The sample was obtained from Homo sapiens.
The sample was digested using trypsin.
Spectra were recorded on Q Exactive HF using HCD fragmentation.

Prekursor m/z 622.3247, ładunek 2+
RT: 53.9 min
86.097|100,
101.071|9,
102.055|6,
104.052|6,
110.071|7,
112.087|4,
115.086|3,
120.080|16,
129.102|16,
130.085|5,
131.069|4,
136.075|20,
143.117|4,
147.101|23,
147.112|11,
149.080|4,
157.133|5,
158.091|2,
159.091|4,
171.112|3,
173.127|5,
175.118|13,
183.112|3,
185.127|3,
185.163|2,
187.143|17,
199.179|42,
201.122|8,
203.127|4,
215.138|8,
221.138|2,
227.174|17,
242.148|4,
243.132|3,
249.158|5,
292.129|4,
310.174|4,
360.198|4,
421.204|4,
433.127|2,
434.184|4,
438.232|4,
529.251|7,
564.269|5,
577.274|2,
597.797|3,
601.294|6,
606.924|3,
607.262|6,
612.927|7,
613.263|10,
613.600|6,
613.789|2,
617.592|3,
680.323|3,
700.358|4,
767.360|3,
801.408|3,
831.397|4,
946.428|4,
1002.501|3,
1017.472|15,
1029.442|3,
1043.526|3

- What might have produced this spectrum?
  1. LLAN[+0.9840]MVYQYK: 0.99

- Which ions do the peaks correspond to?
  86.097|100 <immonium L/I>,
101.071|9 <immonium Q>,
102.055|6 <n/a>,
104.052|6 <immonium M>,
110.071|7 <n/a>,
112.087|4 <n/a>,
115.086|3 <n/a>,
120.080|16 <n/a>,
129.102|16 <y1-H2O>,
130.085|5 <y1-NH3>,
131.069|4 <n/a>,
136.075|20 <immonium Y>,
143.117|4 <n/a>,
147.101|23 <n/a>,
147.112|11 <y1>,
149.080|4 <n/a>,
157.133|5 <internal LA-CO>,
158.091|2 <n/a>,
159.091|4 <n/a>,
171.112|3 <n/a>,
173.127|5 <n/a>,
175.118|13 <n/a>,
183.112|3 <n/a>,
185.127|3 <internal LA>,
185.163|2 <n/a>,
187.143|17 <n/a>,
199.179|42 <a2>,
201.122|8 <n/a>,
203.127|4 <n/a>,
215.138|8 <n/a>,
221.138|2 <n/a>,
227.174|17 <b2>,
242.148|4 <n/a>,
243.132|3 <n/a>,
249.158|5 <n/a>,
292.129|4 <internal YQ>,
310.174|4 <y2>,
360.198|4 <n/a>,
421.204|4 <y3-NH3>,
433.127|2 <n/a>,
434.184|4 <n/a>,
438.232|4 <y3>,
529.251|7 <n/a>,
564.269|5 <n/a>,
577.274|2 <n/a>,
597.797|3 <n/a>,
601.294|6 <y4>,
606.924|3 <n/a>,
607.262|6 <n/a>,
612.927|7 <n/a>,
613.263|10 <n/a>,
613.600|6 <n/a>,
613.789|2 <n/a>,
617.592|3 <n/a>,
680.323|3 <n/a>,
700.358|4 <y5>,
767.360|3 <n/a>,
801.408|3 <n/a>,
831.397|4 <y6>,
946.428|4 <y7>,
1002.501|3 <n/a>,
1017.472|15 <y8>,
1029.442|3 <n/a>,
1043.526|3 <n/a>

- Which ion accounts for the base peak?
  The annotation at m/z 86.097 is immonium L/I, which stands for the immonium ion of leucine or isoleucine.

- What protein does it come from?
  Proteasome subunit beta type-5 (PSMB5, P28074), residues 141 to 150.